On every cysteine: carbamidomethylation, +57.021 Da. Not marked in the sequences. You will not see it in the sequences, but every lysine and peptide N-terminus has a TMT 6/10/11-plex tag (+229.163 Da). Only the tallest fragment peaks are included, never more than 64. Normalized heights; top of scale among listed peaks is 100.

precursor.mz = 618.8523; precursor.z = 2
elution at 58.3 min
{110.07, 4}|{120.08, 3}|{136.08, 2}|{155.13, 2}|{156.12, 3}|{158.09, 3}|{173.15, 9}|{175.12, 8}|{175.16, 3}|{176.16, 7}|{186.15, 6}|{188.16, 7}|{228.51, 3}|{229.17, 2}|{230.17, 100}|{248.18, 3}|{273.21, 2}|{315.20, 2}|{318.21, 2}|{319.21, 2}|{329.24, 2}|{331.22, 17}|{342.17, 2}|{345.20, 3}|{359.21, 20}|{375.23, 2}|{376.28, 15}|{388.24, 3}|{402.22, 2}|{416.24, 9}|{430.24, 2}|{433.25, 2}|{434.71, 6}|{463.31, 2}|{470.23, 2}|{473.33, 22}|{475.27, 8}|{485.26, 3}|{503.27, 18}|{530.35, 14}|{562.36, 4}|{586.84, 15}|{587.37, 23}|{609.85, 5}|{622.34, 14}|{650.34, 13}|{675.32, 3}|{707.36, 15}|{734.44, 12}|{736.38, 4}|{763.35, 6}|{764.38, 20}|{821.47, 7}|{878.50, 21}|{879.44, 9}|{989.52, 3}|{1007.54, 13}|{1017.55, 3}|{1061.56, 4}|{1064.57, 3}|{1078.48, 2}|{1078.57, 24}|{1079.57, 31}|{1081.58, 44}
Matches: {"EGSFGGPK": "very high"}
Formula: C50[13C]8H91N11[15N]2O16
Theoretical neutral mass: 1235.6916 Da
Error: -1.2 ppm
Intensity explained: 58%
Bonds covered: 7 of 7
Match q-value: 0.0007
Organism: Saccharomyces cerevisiae
Specificity: one end was not made by the enzyme
Annotated peaks: 120.08 is F immonium, 230.17 is whole tag, 331.22 is a1, 359.21 is b1, 376.28 is y1, 388.24 is a2, 416.24 is b2, 473.33 is y2, 475.27 is a3, 485.26 is b3-H2O, 503.27 is b3, 530.35 is y3, 587.37 is y4, 609.85 is precursor-H2O++, 622.34 is a4, 650.34 is b4, 707.36 is b5, 734.44 is y5, 736.38 is a6, 764.38 is b6, 821.47 is y6, 878.50 is y7

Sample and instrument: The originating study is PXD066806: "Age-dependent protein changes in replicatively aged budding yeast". The material is from Saccharomyces cerevisiae. The study asks which nuclear proteins change in abundance in the earliest stages of replicative aging in budding yeast. Nuclei from young daughter cells (about 0-2 generations) and moderately aged mother cells (about 6-7 generations) from mini-chemostat aging devices were compared by TMT proteomics, with 5 biological replicates per group multiplexed together. Nuclei isolated with a kit, bead-beaten in urea buffer, reduced, alkylated, methanol/chloroform precipitated, trypsin digested, C18 desalted, TMT labelled and pooled; nano C18 LC, 2 h gradient, Q Exactive HF-X, HCD MS2. The protease here was trypsin.